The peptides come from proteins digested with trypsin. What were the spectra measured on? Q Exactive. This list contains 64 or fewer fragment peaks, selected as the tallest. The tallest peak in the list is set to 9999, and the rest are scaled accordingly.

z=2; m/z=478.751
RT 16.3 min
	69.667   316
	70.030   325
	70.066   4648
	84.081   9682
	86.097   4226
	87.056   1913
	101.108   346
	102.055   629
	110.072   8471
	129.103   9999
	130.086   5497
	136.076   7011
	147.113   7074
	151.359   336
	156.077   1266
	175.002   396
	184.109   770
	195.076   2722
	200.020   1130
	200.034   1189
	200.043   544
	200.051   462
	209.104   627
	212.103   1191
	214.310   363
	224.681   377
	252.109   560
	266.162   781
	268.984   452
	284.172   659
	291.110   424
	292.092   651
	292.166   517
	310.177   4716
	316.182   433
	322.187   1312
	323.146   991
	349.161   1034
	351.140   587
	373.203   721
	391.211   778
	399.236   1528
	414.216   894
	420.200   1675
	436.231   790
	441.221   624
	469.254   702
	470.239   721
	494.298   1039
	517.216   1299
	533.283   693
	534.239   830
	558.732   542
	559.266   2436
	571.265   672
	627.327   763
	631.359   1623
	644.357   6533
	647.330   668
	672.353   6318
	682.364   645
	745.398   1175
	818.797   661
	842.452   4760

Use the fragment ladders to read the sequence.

The 2+ precursor ion, m/z 478.751, has neutral mass 955.487 Da.

From the C-terminus, the y series, with water plus one proton (19.018) as its origin:
y1 147.113: +128.095 = K
y2 310.177: +163.064 = Y
y4 494.298: +184.121 = perhaps A + L/I (order unknown)
y5 631.359: +137.061 = H
y6 745.398: +114.039 = N
y7 842.452: +97.054 = P
How far from the last y ion to MH+? 114.04 = N

b ions, from the N-terminus, starting at a proton (1.007):
b2 212.103: +211.096 = perhaps N + P (order unknown)
b ion 534.239: +322.136 = residues not identified by this step
b ion 647.330: +113.091 = L/I
Taking water and the last b ion from MH+ leaves 291.15 = perhaps K + Y (order unknown)

Joining the ladders at b 534.239 and y 494.298: 71.04 = A

The matched sequence, NPNHAIYK, has a theoretical mass of 955.488 Da. Caveat: nothing in these steps tells L from I.

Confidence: firm, 99%
Interpreted peaks: [(129.103, "y1-18"), (84.081, "immonium K-17"), (110.072, "immonium H"), (147.113, "y1"), (136.076, "immonium Y"), (130.086, "y1-17"), (842.452, "y7"), (310.177, "y2"), (70.066, "immonium P"), (86.097, "immonium L/I"), (195.076, "b2-17"), (87.056, "a1"), (420.200, "internal PNHA"), (631.359, "y5"), (322.187, "internal HAI"), (517.216, "b5-17"), (212.103, "b2"), (745.398, "y6"), (494.298, "y4"), (349.161, "internal PNH"), (323.146, "internal NHA"), (534.239, "b5"), (436.231, "internal NHAI"), (184.109, "a2"), (470.239, "precursor-17^2"), (373.203, "y6^2"), (533.283, "internal PNHAI"), (647.330, "b6"), (209.104, "internal HA"), (252.109, "internal NH"), (292.166, "y2-18"), (316.182, "y5^2"), (101.108, "immonium K")]